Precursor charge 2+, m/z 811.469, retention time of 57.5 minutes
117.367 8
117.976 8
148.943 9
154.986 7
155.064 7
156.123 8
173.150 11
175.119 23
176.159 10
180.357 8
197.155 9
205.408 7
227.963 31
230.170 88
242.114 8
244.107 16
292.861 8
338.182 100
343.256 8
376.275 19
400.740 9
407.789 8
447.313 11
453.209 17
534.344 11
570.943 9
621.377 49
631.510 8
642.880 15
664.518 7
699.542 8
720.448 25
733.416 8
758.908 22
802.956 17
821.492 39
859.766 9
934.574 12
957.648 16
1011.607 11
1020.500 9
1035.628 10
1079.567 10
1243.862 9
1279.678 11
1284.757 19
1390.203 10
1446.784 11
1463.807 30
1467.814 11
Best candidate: [+229.1629]-LSLGK[+229.1629]PDDYR [0.99]
Modifications: a TMT 6/10/11-plex tag on the N-terminus and a TMT 6/10/11-plex tag on K5
Formula: C67[13C]8H122N16[15N]2O21
Calculated monoisotopic mass: 1620.9241 Da
Explained intensity: 39%
Bond coverage: 6 of 9
Protein match: Myosin heavy chain 95F (jar, Q01989)
Protein positions: 263-272
Observed mass: 1620.923 Da
Residues whose order the peaks leave open: S2-L3, G4-K5, P6-D7
Peak identities: 175.12 is y1 +R; 338.18 is y2 +Y; 453.21 is y3 +D; 1079.57 is y7; 1279.68 is y9 +SL; 343.26 is b1 +[+229.1629]-L; 957.65 is b5; 1284.76 is b8 +PDD; 642.88 is b8++; 802.96 is parent-NH3++; 230.17 is cleaved tag

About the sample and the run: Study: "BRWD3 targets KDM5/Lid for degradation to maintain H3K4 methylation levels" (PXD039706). Taxonomy: Drosophila melanogaster. Sample details: material: embryos; time: 18-24 h after egg laying; extract: anti-HA immunoprecipitation; mixed conditions: BRWD3-HA IP and Oregon-R control IP, 3 replicates each. The protein sample was treated with trypsin for digestion. For these measurements the instrument was Orbitrap Fusion and fragmentation was done by HCD.